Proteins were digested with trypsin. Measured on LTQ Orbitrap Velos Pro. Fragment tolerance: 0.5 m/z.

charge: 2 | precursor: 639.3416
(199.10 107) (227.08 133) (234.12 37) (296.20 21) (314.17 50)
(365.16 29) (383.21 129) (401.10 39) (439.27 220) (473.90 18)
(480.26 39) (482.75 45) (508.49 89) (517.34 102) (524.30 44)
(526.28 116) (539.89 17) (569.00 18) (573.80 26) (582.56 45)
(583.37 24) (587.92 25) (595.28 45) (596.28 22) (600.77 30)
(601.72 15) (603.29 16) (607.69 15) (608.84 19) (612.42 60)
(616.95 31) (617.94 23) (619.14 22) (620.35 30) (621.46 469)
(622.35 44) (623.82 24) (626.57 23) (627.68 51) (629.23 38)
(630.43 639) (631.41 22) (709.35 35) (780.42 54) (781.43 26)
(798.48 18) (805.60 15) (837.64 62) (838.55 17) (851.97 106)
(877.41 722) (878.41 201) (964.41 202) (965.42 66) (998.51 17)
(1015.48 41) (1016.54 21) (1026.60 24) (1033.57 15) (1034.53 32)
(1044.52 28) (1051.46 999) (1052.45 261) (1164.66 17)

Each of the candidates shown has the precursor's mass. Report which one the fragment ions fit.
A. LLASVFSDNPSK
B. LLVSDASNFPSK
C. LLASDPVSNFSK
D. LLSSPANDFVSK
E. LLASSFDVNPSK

Choose D, LLSSPANDFVSK.

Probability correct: 99%
Matched peaks: {"199.10": "a2", "227.08": "b2", "234.12": "y2", "296.20": "b3-H2O", "314.17": "b3", "383.21": "b4-H2O", "401.10": "b4", "439.27": "y8^2", "482.75": "y9^2", "517.34": "y10-H2O^2", "526.28": "y10^2", "595.28": "y5", "596.28": "y5 iso1", "630.43": "p-H2O^2", "709.35": "y6", "877.41": "y8", "878.41": "y8 iso1", "964.41": "y9", "965.42": "y9 iso1", "1026.60": "b10-H2O", "1034.53": "y10-NH3", "1044.52": "b10", "1051.46": "y10", "1052.45": "y10 iso1"}